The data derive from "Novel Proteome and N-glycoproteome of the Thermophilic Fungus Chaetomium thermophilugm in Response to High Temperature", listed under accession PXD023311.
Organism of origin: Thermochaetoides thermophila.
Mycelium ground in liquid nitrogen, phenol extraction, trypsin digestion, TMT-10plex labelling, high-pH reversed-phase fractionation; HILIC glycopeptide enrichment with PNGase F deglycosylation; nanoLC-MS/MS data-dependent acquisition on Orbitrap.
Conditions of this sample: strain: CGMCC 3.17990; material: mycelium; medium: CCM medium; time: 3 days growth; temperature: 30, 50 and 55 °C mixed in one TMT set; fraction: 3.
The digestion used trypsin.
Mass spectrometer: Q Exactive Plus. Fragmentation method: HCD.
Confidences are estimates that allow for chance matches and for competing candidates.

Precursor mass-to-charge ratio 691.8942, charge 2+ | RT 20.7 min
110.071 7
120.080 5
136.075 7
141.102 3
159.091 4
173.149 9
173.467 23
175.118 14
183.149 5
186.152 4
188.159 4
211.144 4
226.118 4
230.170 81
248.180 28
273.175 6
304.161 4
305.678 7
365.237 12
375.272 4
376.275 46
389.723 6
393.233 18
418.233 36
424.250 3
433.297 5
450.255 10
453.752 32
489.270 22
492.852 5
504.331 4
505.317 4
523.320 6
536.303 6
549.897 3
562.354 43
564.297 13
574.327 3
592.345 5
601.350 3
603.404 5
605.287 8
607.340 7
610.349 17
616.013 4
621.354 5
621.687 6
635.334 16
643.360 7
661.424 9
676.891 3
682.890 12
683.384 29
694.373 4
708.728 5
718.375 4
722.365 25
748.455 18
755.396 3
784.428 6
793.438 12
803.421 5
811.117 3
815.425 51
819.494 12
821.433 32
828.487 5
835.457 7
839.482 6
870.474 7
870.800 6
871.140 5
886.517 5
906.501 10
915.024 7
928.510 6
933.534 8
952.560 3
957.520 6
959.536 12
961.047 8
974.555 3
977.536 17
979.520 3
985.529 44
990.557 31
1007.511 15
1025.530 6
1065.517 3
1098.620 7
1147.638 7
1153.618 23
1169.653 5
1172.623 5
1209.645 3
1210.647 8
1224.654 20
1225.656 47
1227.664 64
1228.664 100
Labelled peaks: {"imm Y": 136.075, "imm W": 159.091, "whole tag": 230.170, "a1": 365.237, "y1": 376.275, "b1": 393.233, "b2": 450.255, "a3": 536.303, "y2": 562.354, "b3": 564.297, "a4": 607.340, "b4": 635.334, "y3": 661.424, "precursor-H2O 2+": 682.890, "precursor-NH3 2+": 683.384, "a5": 694.373, "b5": 722.365, "y4": 748.455, "a6": 793.438, "b6-H2O": 803.421, "y5": 819.494, "b6": 821.433, "y6": 933.534, "a7": 979.520, "y7": 990.557, "b7": 1007.511}
Proposed sequence: (tmt)-YGNASVWK(tmt) (99%)
Precursor mass error: -1.5 ppm; Cleavages seen: 7 of 7; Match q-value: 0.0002; Source protein: Serine/threonine-protein phosphatase (CTHT_0002040, G0RZ82); Position in protein: 213-220; Precursor neutral mass: 1381.774 Da; Residues whose order the peaks leave open: none